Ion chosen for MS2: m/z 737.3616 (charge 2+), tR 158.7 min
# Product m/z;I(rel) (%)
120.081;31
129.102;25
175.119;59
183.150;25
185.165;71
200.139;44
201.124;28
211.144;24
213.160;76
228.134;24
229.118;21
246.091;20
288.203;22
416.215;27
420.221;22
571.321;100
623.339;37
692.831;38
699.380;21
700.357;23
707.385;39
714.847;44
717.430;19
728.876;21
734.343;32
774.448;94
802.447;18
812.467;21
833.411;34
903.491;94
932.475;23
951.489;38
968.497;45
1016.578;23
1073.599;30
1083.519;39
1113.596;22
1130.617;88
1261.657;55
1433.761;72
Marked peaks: 175.119 is y1 | 707.385 is y7 | 968.497 is y10 | 1083.519 is y11 | 129.102 is a2 | 120.081 is imm(F)
Candidate: VGSFDGGFGAGYLAR
Match probability: 0.90
Monoisotopic mass: 1472.7048 Da | Intensity explained: 15% | Cleavages seen: 4 of 14 | Precursor neutral mass: 1472.709 Da
Probably mixed in: VLMGGLEGSAVTAIR (2+, m/z 737.41): 213.160 is b2 | 288.203 is y2 | 717.430 is y7 | 774.448 is y8 | 903.491 is y9 | 1016.578 is y10 | 1073.599 is y11 | 1130.617 is y12 | 1261.657 is y13

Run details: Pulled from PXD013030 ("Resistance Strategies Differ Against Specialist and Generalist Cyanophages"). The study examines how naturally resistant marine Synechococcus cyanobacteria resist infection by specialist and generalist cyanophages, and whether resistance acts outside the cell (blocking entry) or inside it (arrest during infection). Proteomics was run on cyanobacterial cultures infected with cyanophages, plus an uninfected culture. The proteins underwent trypsin digestion. For these measurements the instrument was Q Exactive and fragmentation was done by HCD.